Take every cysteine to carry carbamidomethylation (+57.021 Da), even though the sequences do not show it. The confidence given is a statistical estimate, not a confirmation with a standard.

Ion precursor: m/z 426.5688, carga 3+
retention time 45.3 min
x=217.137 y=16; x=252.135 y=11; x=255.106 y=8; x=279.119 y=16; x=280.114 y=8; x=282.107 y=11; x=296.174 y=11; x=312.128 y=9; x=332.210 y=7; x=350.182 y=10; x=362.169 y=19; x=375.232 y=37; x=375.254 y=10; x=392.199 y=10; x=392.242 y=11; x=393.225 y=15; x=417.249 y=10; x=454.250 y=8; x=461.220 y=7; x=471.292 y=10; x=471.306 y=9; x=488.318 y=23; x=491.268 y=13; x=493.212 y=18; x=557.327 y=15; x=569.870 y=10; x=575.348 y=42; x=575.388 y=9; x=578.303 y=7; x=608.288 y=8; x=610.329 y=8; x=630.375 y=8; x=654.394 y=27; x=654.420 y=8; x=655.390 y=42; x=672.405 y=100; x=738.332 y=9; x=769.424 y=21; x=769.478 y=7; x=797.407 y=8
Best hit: IMFVDPSLTVR
Confidence: near certain
Mods: none | Elemental formula: C58H96N14O16S | Precursor error: -0.3 ppm | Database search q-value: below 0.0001 | Precursor neutral mass: 1276.685 Da | Residues the ladder does not order: I1-F3, T9-R11
Ions assigned: 375.23 y(3)+; 488.32 y(4)+; 575.35 y(5)+; 672.41 y(6)+; 392.20 b(3)+; 491.27 b(4)+; 471.29 y(4)-NH3+; 654.39 y(6)-H2O+; 769.42 y(7)-H2O+; 217.14 a(2)+; 362.17 int(FVD); 493.21 int(MFVD)

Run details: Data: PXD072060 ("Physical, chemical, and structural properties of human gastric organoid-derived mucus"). The study covers Homo sapiens and Sus scrofa domesticus. Peptides were produced with trypsin as the protease. The peptides were measured on Bruker Daltonics timsTOF series.